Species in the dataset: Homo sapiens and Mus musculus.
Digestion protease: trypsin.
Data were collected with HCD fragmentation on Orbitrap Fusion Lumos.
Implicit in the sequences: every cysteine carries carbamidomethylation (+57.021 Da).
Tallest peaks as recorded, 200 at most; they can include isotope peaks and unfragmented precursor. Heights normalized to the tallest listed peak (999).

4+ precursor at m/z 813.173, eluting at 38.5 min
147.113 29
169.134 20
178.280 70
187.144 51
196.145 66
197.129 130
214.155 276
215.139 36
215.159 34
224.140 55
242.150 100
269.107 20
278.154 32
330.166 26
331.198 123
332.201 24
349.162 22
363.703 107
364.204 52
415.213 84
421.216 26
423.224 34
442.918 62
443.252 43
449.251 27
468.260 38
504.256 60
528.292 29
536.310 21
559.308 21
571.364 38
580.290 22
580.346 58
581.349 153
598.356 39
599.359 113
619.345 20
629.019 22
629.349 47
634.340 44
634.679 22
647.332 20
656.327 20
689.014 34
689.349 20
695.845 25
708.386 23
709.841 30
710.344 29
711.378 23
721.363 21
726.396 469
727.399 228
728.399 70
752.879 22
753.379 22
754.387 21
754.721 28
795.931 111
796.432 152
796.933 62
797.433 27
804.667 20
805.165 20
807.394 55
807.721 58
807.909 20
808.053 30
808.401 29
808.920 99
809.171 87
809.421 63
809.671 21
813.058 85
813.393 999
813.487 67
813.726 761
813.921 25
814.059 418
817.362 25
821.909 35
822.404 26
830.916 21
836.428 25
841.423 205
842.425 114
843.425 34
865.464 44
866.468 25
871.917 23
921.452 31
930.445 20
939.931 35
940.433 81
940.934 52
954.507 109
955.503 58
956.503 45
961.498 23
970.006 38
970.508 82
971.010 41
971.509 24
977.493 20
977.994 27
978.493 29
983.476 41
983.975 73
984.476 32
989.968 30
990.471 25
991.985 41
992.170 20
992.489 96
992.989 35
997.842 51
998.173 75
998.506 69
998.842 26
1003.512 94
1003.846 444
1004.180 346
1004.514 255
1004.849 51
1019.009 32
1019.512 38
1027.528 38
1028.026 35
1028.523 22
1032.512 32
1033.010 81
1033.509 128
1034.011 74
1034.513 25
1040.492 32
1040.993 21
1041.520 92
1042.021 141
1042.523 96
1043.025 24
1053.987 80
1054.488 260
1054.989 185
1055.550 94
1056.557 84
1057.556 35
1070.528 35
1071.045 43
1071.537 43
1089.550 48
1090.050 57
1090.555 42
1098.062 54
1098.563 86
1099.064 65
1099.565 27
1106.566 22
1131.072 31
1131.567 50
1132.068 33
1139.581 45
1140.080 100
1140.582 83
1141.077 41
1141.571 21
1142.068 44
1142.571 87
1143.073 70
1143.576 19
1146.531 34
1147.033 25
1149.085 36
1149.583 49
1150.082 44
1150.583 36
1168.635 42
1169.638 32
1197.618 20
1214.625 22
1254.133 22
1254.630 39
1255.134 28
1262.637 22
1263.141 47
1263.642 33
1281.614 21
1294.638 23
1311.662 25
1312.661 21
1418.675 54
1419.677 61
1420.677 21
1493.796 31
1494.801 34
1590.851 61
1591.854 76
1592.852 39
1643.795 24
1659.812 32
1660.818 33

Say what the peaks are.
147.113 y1 +K, 278.154 y2 +M, 415.213 y3 +H, 528.292 y4 +L, 629.349 y5 +T, 726.396 y6 +P, 363.703 y6 2+, 841.423 y7 +D, 421.216 y7 2+, 954.507 y8 +L, 1055.550 y9 +T, 1168.635 y10 +L, 1493.796 y13 +PEV, 1590.851 y14 +P, 795.931 y14 2+, 970.006 y17 2+ +PNH, 1003.512 y27 3+, 242.150 b2 +QL, 1197.618 b11, 1311.662 b12 +N, 656.327 b12 2+, 1659.812 b15 +PNH, 991.985 b18 2+ +PPE, 1041.520 b19 2+ +V, 1098.062 b20 2+ +L, 1262.637 b23 2+ +TLD, 708.386 y6-H2O, 961.498 y17-NH3 2+, 224.140 b2-H2O, 721.363 b6-NH3, 1294.638 b12-NH3, 647.332 b12-H2O 2+, 752.879 b14-H2O 2+, 753.379 b14-NH3 2+, 821.909 b15-NH3 2+, 983.476 b18-NH3 2+, 1032.512 b19-H2O 2+, 1033.010 b19-NH3 2+, 1089.550 b20-NH3 2+, 1139.581 b21-H2O 2+, 1140.080 b21-NH3 2+, 1254.133 b23-NH3 2+, 214.155 a2, 808.920 precursor-NH3 4+, 187.144 int. LT-CO, 197.129 int. LT-H2O, 215.139 int. LT, 269.107 int. HM, 330.166 int. TLD, 349.162 int. PNH, 423.224 int. PPEV, 443.252 int. EVLT, 449.251 int. PTLH, 536.310 int. PPEVL, 580.290 int. PTLHM, 711.378 int. PERNLT, 215.159 a2 13C, 364.204 y6 2+ 13C, 727.399 y6 13C, 728.399 y6 13C2, 796.432 y14 2+ 13C, 796.933 y14 2+ 13C2, 797.433 y14 2+ 13C3, 809.171 precursor-NH3 4+ 13C, 809.421 precursor-NH3 4+ 13C2, 809.671 precursor-NH3 4+ 13C3, 822.404 b15-NH3 2+ 13C, 842.425 y7 13C, 843.425 y7 13C2, 955.503 y8 13C, 956.503 y8 13C2, 970.508 y17 2+ 13C, 971.010 y17 2+ 13C2, 971.509 y17 2+ 13C3, 983.975 b18-NH3 2+ 13C, 984.476 b18-NH3 2+ 13C2, 992.489 b18 2+ 13C, 992.989 b18 2+ 13C2, 1033.509 b19-NH3 2+ 13C, 1034.011 b19-NH3 2+ 13C2, 1034.513 b19-NH3 2+ 13C3, 1042.021 b19 2+ 13C, 1042.523 b19 2+ 13C2, 1043.025 b19 2+ 13C3, 1056.557 y9 13C, 1057.556 y9 13C2, 1090.050 b20-NH3 2+ 13C, 1090.555 b20-NH3 2+ 13C2, 1098.563 b20 2+ 13C, 1099.064 b20 2+ 13C2, 1099.565 b20 2+ 13C3, 1140.582 b21-NH3 2+ 13C, 1141.077 b21-NH3 2+ 13C2, 1141.571 b21-NH3 2+ 13C3, 1169.638 y10 13C, 1254.630 b23-NH3 2+ 13C, 1255.134 b23-NH3 2+ 13C2, 1263.141 b23 2+ 13C, 1263.642 b23 2+ 13C2, 1312.661 b12 13C, 1494.801 y13 13C, 1591.854 y14 13C, 1592.852 y14 13C2, 1660.818 b15 13C

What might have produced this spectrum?
QLPERNLTSASNPNHPPEVLTLDPTLHMK
Assignment confidence: 0.99
Lower-ranked matches: none